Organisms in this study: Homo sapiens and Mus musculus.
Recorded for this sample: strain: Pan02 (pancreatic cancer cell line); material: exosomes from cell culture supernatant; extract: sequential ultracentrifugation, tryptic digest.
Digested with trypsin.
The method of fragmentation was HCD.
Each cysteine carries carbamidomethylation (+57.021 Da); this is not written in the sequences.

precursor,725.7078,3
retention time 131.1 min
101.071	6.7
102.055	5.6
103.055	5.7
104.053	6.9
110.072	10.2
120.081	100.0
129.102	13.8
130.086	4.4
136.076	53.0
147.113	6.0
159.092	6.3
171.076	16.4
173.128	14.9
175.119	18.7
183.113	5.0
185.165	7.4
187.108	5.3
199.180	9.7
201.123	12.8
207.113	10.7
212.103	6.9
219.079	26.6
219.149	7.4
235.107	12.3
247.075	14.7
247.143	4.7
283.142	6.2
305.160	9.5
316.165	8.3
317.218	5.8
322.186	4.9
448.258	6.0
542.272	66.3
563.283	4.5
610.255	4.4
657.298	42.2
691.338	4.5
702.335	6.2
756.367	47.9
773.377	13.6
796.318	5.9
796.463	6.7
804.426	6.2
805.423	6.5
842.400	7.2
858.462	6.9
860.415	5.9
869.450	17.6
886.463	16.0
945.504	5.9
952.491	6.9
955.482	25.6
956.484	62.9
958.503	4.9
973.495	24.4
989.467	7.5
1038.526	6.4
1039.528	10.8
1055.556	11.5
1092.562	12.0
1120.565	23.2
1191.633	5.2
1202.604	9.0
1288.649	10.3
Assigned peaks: immonium E at 102.055; immonium F at 120.081; immonium Y at 136.076; a2 at 173.128; y1 at 175.119; b2-H2O at 183.113; int. VS at 187.108; b2 at 201.123; int. SF-CO at 207.113; int. FV-CO at 219.149; int. SF at 235.107; int. FV at 247.143; y2-NH3 at 305.160; y2 at 322.186; y4 at 542.272; y5 at 657.298; b6 at 702.335; y6 at 756.367; b7 at 773.377; a8 at 858.462; y7 at 869.450; b8 at 886.463; a9 at 945.504; b9-H2O at 955.482; y8 at 956.484; b9 at 973.495; y9-NH3 at 1038.526; y9 at 1055.556; a10 at 1092.562; b10 at 1120.565; b12-H2O at 1288.649
Potential peptides: {"LSSREEALSFVSLVDGYFR": 0.99}
Elemental formula: C98H151N25O31 | Theoretical neutral mass: 2174.1008 Da | Error: +0.4 ppm | Bonds covered: 13 of 18 | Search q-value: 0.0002 | Protein's organism: Mus musculus | Stretches of unproven order: L1-S2, S3-E6, G16-Y17